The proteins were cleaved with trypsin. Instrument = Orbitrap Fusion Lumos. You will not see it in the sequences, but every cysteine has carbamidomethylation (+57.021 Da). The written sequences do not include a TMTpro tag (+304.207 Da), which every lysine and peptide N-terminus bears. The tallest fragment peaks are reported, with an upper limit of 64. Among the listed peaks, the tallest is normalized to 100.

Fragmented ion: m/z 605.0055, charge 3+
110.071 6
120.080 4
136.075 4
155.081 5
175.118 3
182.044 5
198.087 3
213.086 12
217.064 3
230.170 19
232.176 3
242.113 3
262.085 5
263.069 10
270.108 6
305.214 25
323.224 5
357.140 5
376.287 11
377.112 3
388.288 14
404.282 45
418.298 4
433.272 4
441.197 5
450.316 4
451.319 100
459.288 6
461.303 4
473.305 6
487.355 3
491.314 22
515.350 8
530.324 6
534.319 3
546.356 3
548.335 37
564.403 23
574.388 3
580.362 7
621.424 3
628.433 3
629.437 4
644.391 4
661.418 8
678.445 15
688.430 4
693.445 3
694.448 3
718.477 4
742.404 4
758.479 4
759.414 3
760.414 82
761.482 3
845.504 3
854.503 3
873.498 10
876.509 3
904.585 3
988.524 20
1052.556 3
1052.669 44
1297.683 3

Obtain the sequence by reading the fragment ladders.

The precursor's neutral mass is 1811.995 Da, given m/z 605.0055 and charge 3+.

With water plus a proton (19.018) as the starting point, the y ladder from the C-terminus reads:
y1 451.319: +432.301 = K(+304.21)
y2 564.403: +113.084 = L/I
y3 678.445: +114.042 = N
Intact peptide (MH+) less the final y ion: 1134.56 = a gap that this step does not resolve

Take a proton (1.007) as the start and read the b series from the N-terminus:
b1 404.282: +403.275 = V with the terminal +304.21
b2 491.314: +87.032 = S
b3 548.335: +57.021 = G
b5 760.414: +212.079 = tentatively D + P, order unknown
b6 873.498: +113.084 = L/I
b7 988.524: +115.026 = D

The complement of y 678.445 lies 147.04 from b 988.524: M(+15.99)

Sequence with mass gaps: VSG<gap 212.079>LDM[+15.9949]NLK. Mass does not tell L from I, so L stands for either.

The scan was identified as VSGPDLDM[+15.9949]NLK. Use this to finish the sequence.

212.079 Da is PD, whose residues add up to 212.080.
The whole peptide comes to 1811.995 Da, against 1811.995 measured.

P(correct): 99%
Labelled peaks: 155.081: int GP, 213.086: int PD, 242.113: int SGP, 262.085: int M[+15.9949]N, 263.069: int DM[+15.9949], 270.108: int GPD, 305.214: intact tag, 357.140: int SGPD, 376.287: a1, 377.112: int DM[+15.9949]N, 404.282: b1, 441.197: int PDLD, 451.319: y1, 473.305: b2-H2O, 491.314: b2, 530.324: b3-H2O, 548.335: b3, 564.403: y2, 661.418: y3-NH3, 678.445: y3, 742.404: b5-H2O, 760.414: b5, 761.482: y4-CH4SO, 845.504: a6, 873.498: b6, 876.509: y5-CH4SO, 988.524: b7